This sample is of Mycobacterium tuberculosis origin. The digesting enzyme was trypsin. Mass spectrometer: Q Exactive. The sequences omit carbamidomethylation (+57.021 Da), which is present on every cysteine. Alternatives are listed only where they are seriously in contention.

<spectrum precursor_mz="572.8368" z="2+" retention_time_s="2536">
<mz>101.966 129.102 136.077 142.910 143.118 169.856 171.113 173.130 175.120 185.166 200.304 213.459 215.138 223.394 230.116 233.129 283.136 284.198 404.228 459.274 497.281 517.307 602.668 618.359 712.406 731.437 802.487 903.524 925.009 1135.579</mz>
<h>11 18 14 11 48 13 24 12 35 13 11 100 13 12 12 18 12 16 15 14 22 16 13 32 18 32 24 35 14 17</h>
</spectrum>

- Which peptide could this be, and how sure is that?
  AGITALTLSAAR
Probability correct: 0.99

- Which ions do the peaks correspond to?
  175.120 y1
230.116 internal SAA
404.228 y4
517.307 y5
618.359 y6
731.437 y7
802.487 y8
903.524 y9

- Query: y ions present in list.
  y1, y4, y5, y6, y7, y8 and y9.

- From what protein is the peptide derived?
  Hydroxyacyl-CoA dehydrogenase ChsB1 (chsB1, O53547), residues 186 to 197.

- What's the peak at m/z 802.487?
  The annotation at m/z 802.487 is y8, which stands for the last 8 residues (ALTLSAAR), charge 1+.